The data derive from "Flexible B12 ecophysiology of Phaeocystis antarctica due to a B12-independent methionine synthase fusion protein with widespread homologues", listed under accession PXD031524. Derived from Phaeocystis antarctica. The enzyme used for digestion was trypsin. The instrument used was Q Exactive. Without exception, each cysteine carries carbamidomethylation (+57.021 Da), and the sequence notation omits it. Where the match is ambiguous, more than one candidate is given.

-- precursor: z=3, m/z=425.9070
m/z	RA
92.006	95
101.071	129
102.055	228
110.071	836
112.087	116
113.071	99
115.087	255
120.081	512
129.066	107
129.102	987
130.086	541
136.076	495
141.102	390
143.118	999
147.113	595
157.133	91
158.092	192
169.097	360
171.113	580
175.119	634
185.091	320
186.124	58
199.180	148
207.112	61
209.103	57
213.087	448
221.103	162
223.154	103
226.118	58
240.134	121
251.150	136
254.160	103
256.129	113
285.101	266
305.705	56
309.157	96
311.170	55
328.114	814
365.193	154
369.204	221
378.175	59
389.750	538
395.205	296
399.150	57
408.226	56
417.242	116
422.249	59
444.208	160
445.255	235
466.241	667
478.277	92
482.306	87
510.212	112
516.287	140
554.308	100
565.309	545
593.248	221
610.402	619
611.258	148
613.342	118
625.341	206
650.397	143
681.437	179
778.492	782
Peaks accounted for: y1 (147.11); y5 (610.40); y5++ (305.71); y6 (681.44); y7 (778.49); y7++ (389.75); y10+++ (369.20); b2 (171.11); y1-H2O (129.10); y1-NH3 (130.09); a2 (143.12); int(PDD) (328.11); int(APDD) (399.15); int(PAPR) (422.25); R-NH3 immonium (112.09)
Best candidate: VAPDDPAPRPIK
Probability correct: 0.90
Modified residues: none; Molecular formula: C57H94N16O17; Mass error: +0.7 ppm; Bonds covered: 5 of 11; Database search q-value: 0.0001; Protein match: Ataxin 2 SM domain-containing protein (PANT1444_LOCUS13204, A0A7S0HSR3); Observed mass: 1274.699 Da
Probably mixed in: M[+15.9949]HPQTVVAGYR [z=3] - y1 (175.12); b2 (285.10); y3 (395.21); y4 (466.24); b4 (510.21); y5 (565.31); b5 (611.26)